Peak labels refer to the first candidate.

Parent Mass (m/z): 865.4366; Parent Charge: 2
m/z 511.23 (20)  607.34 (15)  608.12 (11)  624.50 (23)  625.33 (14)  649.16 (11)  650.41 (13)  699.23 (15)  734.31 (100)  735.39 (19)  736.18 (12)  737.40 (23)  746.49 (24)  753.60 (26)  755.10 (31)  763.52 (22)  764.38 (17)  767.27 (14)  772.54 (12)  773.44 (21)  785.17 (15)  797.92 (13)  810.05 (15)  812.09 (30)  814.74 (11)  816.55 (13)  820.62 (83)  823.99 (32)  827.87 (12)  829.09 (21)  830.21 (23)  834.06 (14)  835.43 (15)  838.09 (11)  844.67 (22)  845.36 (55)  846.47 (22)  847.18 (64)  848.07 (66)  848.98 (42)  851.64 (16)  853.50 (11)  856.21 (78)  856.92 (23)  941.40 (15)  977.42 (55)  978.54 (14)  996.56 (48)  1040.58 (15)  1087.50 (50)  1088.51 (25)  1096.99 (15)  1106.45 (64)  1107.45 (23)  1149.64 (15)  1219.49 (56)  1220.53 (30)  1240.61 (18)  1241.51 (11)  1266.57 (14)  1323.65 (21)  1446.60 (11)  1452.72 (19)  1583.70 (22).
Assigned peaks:
b5	511.23
b6-NH3	607.34
b6	624.50
y6	734.31
y13²⁺	773.44
y14²⁺	830.21
y7-NH3	845.36
y7-NH3 M+1	846.47
p-H2O²⁺	856.21
y8	977.42
b9	996.56
y9	1106.45
y9 M+1	1107.45
y10	1219.49
y10 M+1	1220.53
b12	1323.65
y12	1446.60
b13	1452.72
b14	1583.70
Assignment: ALVNLLEDQPTEEMK
How sure: 0.99
Formula: C74H124N18O27S | Calculated mass: 1728.8604 Da | Error: -1.0 ppm | Precursor neutral mass: 1728.859 Da

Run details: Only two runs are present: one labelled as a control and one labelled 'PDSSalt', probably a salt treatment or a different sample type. For digestion, trypsin was used. The experiment used CID for fragmentation. Fragment tolerance: 0.5 m/z.